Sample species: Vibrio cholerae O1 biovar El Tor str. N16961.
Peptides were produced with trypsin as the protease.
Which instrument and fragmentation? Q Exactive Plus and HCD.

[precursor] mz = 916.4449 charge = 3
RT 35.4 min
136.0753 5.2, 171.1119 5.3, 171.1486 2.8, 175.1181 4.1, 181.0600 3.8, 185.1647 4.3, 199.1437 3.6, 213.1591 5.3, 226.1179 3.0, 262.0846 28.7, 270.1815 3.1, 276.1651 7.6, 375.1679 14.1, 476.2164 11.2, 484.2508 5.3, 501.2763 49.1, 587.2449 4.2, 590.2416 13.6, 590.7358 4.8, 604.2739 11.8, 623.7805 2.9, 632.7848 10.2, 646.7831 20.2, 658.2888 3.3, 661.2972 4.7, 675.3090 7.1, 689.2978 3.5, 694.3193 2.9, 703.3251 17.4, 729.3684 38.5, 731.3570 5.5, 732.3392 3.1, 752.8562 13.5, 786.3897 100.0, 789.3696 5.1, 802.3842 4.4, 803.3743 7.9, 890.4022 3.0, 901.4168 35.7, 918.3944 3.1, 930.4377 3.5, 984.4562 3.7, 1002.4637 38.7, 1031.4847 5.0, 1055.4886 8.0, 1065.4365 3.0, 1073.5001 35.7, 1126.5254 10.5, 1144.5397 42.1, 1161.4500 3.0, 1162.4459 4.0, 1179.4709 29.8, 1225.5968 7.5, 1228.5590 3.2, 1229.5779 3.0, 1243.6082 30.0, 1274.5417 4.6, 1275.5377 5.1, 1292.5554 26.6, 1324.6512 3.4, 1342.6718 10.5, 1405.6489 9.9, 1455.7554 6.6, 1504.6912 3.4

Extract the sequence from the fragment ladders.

Neutral mass 2746.313 Da (precursor m/z 916.4449, 3+).

Series: y; read from: C-terminus; start: water plus a proton (19.018):
y1 175.1181: +156.1003 = R
y2 276.1651: +101.0470 = T
y4 501.2763: +225.1112 = a gap consistent with P + Q
y6 729.3684: +228.0921 = a gap consistent with D + L/I, or E + V, or M + P, or N + N
y7 786.3897: +57.0213 = G
y8 901.4168: +115.0271 = D
y9 1002.4637: +101.0469 = T
y10 1073.5001: +71.0364 = A
y11 1144.5397: +71.0396 = A
y12 1243.6082: +99.0685 = V
y13 1342.6718: +99.0636 = V
y14 1455.7554: +113.0836 = L/I
Final y -> MH+: 1291.56 = residues left unassigned

b series | from N-terminus | start H+ (1.007):
b2 262.0846: +261.0773 = a gap consistent with M(+15.99) + N
b3 375.1679: +113.0833 = L/I
b4 476.2164: +101.0485 = T
b(n) 604.2739: +128.0575 = a gap consistent with Q, or A + G
b(n) 675.3090: +71.0351 = A
b(n) 803.3743: +128.0653 = Q
b(n) 1065.4365: +262.0622 = a gap consistent with D + M(+15.99), or M + M
b(n) 1179.4709: +114.0344 = perhaps N, or G + G
b(n) 1292.5554: +113.0845 = L/I
b(n) 1405.6489: +113.0935 = L/I

These singly charged ions give only part of the sequence: [261.0773]LT[128.0575]AQ[262.0622][114.0344]LLVVAATDG[228.0921][225.1112]TR. L stands for leucine or isoleucine, which have the same mass.

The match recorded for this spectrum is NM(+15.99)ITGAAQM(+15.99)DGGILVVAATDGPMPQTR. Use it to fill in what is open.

261.0773: NM(+15.99), 261.078 by calculation
128.0575: GA, 128.059 by calculation
262.0622: M(+15.99)D, 262.062 by calculation
114.0344: GG, 114.043 by calculation
228.0921: PM, 228.093 by calculation
225.1112: PQ, 225.111 by calculation
Total: 2746.309 Da calculated, 2746.313 Da from the precursor.

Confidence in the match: 99%
Matched peaks: y7 = 786.3897 | y4 = 501.2763 | y11 = 1144.5397 | y9 = 1002.4637 | y6 = 729.3684 | y10 = 1073.5001 | y8 = 901.4168 | y12 = 1243.6082 | b12 = 1179.4709 | b2 = 262.0846 | b13 = 1292.5554 | b3 = 375.1679 | b6 = 604.2739 | b4 = 476.2164 | y11-H2O = 1126.5254 | y13 = 1342.6718 | b14 = 1405.6489 | y10-H2O = 1055.4886 | b8 = 803.3743 | y2 = 276.1651 | y12-H2O = 1225.5968 | b7 = 675.3090 | y14 = 1455.7554 | internal-LV = 213.1591 | y4-NH3 = 484.2508 | internal-GI = 171.1119 | b13-NH3 = 1275.5377 | b13-H2O = 1274.5417 | internal-LV-CO = 185.1647 | b6-NH3 = 587.2449 | y1 = 175.1181 | b12-NH3 = 1162.4459 | y9-H2O = 984.4562 | internal-VV = 199.1437 | y13-H2O = 1324.6512 | b7-NH3 = 658.2888 | b13-CH4SO = 1228.5590 | internal-VVA = 270.1815 | b10 = 1065.4365 | internal-PQ = 226.1179 | internal-VV-CO = 171.1486